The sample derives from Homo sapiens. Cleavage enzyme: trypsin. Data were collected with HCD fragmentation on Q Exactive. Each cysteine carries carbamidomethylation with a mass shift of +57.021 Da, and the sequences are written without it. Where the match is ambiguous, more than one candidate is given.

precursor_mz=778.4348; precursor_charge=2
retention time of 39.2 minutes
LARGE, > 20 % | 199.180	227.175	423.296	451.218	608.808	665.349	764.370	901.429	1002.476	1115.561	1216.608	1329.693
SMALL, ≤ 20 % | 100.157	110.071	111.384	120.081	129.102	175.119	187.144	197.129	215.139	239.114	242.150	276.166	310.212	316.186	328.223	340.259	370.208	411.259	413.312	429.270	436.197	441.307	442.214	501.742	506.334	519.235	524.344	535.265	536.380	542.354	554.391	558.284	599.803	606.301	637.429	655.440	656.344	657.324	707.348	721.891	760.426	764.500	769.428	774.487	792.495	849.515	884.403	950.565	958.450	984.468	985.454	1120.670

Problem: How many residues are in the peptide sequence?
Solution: Number of residues: 14.

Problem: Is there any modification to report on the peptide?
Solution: No modification to report.

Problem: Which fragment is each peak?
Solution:
110.071  immonium H
175.119  y1
187.144  int(LT-CO)
197.129  int(LT-H2O)
199.180  a2
215.139  int(LT)
227.175  b2
239.114  int(TH)
276.166  y2
310.212  int(ILT-H2O)
316.186  int(TLT)
328.223  int(ILT)
340.259  b3
413.312  a4
423.296  b4-H2O
429.270  int(LTLT)
436.197  y3
441.307  b4
442.214  y8-H2O++
451.218  y8++
501.742  y9++
535.265  y4
536.380  b5-H2O
554.391  b5
558.284  y10++
599.803  y11-H2O++
606.301  y5
608.808  y11++
637.429  b6-H2O
655.440  b6
656.344  y12-H2O++
665.349  y12++
707.348  y6
721.891  y13++
764.370  y7
764.500  a7
769.428  parent-H2O++
774.487  b7-H2O
792.495  b7
849.515  b8
884.403  y8-NH3
901.429  y8
950.565  b9
984.468  y9-H2O
985.454  y9-NH3
1002.476  y9
1115.561  y10
1120.670  b11
1216.608  y11
1329.693  y12

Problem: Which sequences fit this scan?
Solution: LILTLTHGTAVCTR
How sure: secure, 99%